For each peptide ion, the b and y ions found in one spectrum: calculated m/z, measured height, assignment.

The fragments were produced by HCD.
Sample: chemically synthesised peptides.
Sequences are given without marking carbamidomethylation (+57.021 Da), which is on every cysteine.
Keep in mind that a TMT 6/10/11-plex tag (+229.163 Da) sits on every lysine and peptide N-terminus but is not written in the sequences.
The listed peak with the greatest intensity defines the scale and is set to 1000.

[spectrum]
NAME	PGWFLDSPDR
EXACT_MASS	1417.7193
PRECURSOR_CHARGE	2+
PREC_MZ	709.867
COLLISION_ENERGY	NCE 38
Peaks
474.23 / 1000 y4; 175.12 / 540 y1; 945.50 / 360 b6; 570.32 / 170 b3; 717.39 / 150 b4; 384.24 / 100 b2; 387.20 / 70 y3; 1244.61 / 70 b9; 830.48 / 60 b5; 1032.54 / 60 b7
849.41 / 40 y7; 589.26 / 30 y5; 702.34 / 30 y6; 1092.51 / 30 y9; 290.15 / 20 y2; 1035.49 / 20 y8

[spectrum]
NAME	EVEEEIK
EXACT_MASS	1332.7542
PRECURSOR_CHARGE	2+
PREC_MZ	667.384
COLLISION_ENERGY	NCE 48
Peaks
359.21 / 1000 b1; 376.28 / 490 y1; 587.32 / 370 b3; 716.37 / 370 b4; 458.28 / 300 b2; 845.41 / 290 b5; 489.36 / 250 y2; 618.40 / 100 y3; 747.45 / 70 y4; 876.49 / 50 y5
958.49 / 40 b6; 975.56 / 40 y6

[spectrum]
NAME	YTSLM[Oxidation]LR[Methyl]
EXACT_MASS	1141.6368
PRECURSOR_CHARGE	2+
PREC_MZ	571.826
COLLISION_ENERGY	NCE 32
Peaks
189.13 / 1000 y1; 694.40 / 670 b4; 841.43 / 620 b5; 393.23 / 450 b1; 581.31 / 350 b3; 954.52 / 290 b6; 750.42 / 280 y6; 494.28 / 170 b2; 302.22 / 150 y2; 649.37 / 90 y5
562.34 / 40 y4